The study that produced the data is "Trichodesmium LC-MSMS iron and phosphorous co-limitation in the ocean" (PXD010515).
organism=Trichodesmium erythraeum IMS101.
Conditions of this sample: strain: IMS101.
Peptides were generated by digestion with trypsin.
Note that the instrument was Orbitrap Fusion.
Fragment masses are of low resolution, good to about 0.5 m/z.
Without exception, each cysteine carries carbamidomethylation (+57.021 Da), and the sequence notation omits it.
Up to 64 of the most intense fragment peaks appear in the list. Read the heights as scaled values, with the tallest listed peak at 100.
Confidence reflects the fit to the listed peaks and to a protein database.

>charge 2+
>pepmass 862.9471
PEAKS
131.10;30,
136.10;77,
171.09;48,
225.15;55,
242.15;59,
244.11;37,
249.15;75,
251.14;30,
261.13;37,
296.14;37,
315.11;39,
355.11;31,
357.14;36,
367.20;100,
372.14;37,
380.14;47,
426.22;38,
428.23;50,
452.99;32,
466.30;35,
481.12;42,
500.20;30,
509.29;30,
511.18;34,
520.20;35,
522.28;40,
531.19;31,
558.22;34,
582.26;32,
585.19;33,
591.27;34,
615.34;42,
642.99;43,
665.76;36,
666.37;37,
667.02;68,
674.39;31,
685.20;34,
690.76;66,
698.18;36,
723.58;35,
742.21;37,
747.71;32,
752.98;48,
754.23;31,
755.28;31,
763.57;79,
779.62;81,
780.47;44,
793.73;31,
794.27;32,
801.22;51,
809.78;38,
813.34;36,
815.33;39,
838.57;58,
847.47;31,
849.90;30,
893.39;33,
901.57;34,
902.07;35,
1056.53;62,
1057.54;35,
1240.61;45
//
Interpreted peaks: 367.20 [y3], 779.62 [y7], 136.10 [Imm-Y], 1056.53 [y9], 242.15 [b2], 225.15 [b2-NH3], 1240.61 [y11], 780.47 [y7 iso1], 666.37 [y6], 357.14 [b3], 1057.54 [y9 iso1], 466.30 [y4], 893.39 [y8]
Peptide matches:
1. LQDQAIYNIAEVYGK - firm
Modified residues: none
Error: +0.9 ppm
Intensity explained: 26%
Bonds covered: 9 of 14
Protein match: PAP fibrillin (Tery_4591, Q10W07)